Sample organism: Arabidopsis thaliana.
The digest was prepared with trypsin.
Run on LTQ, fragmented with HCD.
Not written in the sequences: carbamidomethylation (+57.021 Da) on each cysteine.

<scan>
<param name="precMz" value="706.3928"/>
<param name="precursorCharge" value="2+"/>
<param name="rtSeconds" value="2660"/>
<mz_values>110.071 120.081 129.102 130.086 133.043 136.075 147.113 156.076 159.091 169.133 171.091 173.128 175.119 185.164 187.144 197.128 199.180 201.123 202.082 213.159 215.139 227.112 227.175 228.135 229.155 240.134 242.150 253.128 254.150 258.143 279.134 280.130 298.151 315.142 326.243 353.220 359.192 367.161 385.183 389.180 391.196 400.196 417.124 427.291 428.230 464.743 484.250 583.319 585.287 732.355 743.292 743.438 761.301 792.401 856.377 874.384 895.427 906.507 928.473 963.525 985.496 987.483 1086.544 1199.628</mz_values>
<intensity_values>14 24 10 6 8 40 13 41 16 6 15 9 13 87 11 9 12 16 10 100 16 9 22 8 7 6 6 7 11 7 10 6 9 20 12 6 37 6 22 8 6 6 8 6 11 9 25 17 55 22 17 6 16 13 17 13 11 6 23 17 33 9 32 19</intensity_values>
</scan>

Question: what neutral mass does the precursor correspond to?
Result 1410.771 Da; calc: (m/z − 1.00728) × 2.

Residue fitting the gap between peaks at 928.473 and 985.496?
They sit 57.023 apart, and that matches glycine (G) (residue mass 57.021).

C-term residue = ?
Lysine, K.

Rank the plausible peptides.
{"VLLTGPVFPEPDK": "very strong"}

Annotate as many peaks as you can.
120.08 [imm. F], 129.10 [y1-H2O], 130.09 [y1-NH3], 147.11 [y1], 169.13 [internal PV-CO], 185.16 [a2], 187.14 [internal LT-CO], 197.13 [internal PV], 199.18 [internal LL-CO], 213.16 [b2], 215.14 [internal LT], 227.18 [internal LL], 254.15 [internal GPV], 326.24 [b3], 359.19 [y3], 427.29 [b4], 464.74 [y8^2], 484.25 [y9-H2O^2], 585.29 [y5], 732.36 [y6], 928.47 [y8], 985.50 [y9], 1086.54 [y10], 1199.63 [y11]

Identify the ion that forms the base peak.
The signal at m/z 213.159 is annotated b2: the first 2 residues (VL), charge 1+.

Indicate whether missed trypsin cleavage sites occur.
Zero missed sites.

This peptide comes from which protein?
UDP-glycosyltransferase 79B2 (UGT79B2, Q9T080), residues 227 to 239 (not unique: other genes encoding it, 7).